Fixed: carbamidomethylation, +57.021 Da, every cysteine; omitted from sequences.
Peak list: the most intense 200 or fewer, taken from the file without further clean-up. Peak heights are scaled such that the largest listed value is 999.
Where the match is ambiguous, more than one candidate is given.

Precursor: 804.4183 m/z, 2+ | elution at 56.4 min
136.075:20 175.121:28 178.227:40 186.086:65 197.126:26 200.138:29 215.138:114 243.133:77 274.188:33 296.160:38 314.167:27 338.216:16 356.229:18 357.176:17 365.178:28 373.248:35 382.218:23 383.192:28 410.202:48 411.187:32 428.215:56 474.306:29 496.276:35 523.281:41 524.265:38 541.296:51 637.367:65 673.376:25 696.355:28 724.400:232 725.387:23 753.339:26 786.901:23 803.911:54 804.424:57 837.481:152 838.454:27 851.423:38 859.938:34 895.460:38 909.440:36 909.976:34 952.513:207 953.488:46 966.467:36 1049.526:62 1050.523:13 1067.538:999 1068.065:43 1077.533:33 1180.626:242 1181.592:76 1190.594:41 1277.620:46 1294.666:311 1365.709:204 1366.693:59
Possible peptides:
1) ELANIDDLSYTVVR 0.99
PTMs: none; Molecular formula: C70H114N18O25; Calculated monoisotopic mass: 1606.8203 Da; Explained intensity: 76%; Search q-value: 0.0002; Neutral mass: 1606.822 Da
Peak annotations: y1 +R (175.121), y2 +V (274.188), y4 +TV (474.306), y5 +Y (637.367), y6 +S (724.400), y7 +L (837.481), y8 +D (952.513), y9 +D (1067.538), y10 +I (1180.626), y11 +N (1294.666), y12 +A (1365.709), b2 +EL (243.133), b3 +A (314.167), b4 +N (428.215), b5 +I (541.296), y3-NH3 (356.229), y9-H2O (1049.526), b3-H2O (296.160), b4-H2O (410.202), b4-NH3 (411.187), b5-H2O (523.281), b5-NH3 (524.265), b7-H2O (753.339), a2 (215.138), precursor++ (804.424), AN internal (186.086), immonium Y (136.075), y9-H2O M+1 (1050.523)

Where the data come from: In terms of species, the sample is from Drosophila melanogaster. Sample details: strain: S2 cells; material: nuclear extract; extract: immunoprecipitation eluate. The proteins had been digested by trypsin. MS instrument: Orbitrap Fusion Lumos.